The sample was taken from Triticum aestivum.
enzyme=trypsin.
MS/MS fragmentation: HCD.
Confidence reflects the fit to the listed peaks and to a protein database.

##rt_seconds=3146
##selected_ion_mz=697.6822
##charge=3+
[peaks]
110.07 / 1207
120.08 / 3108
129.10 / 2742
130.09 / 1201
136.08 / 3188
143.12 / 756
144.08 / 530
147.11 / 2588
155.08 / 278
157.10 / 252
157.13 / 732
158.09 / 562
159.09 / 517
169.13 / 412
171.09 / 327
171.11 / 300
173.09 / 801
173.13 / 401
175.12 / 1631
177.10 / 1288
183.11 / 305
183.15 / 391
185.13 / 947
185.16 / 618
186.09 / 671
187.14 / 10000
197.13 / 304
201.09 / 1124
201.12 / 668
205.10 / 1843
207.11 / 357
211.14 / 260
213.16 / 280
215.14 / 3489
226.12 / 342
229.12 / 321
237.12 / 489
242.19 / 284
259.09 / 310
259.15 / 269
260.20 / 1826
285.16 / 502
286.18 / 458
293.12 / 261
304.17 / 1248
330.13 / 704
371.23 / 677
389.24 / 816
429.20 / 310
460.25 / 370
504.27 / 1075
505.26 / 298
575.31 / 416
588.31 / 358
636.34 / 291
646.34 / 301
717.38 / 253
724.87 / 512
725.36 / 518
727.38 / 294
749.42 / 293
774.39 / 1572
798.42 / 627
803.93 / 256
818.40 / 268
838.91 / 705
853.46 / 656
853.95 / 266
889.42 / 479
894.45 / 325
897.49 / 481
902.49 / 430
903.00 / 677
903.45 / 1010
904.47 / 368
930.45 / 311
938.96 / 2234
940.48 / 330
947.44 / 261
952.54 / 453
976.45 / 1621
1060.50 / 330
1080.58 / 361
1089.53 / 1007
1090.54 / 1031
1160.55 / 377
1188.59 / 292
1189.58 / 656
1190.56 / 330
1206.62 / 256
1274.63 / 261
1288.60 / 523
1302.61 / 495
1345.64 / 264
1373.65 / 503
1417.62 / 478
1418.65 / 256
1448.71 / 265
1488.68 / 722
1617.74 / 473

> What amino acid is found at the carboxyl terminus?
Lysine [K].

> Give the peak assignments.
y1 = 147.11, y2 = 260.20, y3 = 389.24, y4 = 504.27, y5 = 575.31, y6 = 646.34, y7 = 717.38, y11 = 1206.62, y13 = 1448.71, y13^2+ = 724.87, y14^2+ = 774.39, y15^2+ = 838.91, y16^2+ = 903.45, y17^2+ = 938.96, b2 = 215.14, b3 = 286.18, y1-18 = 129.10, y1-17 = 130.09, y2-18 = 242.19, y3-18 = 371.23, y11-18 = 1188.59, y11-17 = 1189.58, y16-18^2+ = 894.45, y17-17^2+ = 930.45, b2-18 = 197.13, a2 = 187.14, LA-28 internal = 157.13, AE-28 internal = 173.09, LA internal = 185.13, AE internal = 201.09, EV-28 internal = 201.12, EV internal = 229.12, EE internal = 259.09, AEE internal = 330.13, AEEV internal = 429.20, immonium F = 120.08

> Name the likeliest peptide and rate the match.
TLAEEVNQAFRDAAAN[Deamidated]ELK, 0.99

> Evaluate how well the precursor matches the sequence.
Calculation gives m/z 697.6833, hence an error of -1.5 ppm.

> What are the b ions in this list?
b2 and b3.

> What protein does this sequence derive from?
Glyceraldehyde-3-phosphate dehydrogenase (CFC21_017810, A0A9R1J303), residues 318 to 336 (not unique: other genes encoding it, 2).

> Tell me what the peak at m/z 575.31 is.
m/z 575.31 is identified as y5, representing the last 5 residues (ANELK), charge 1+.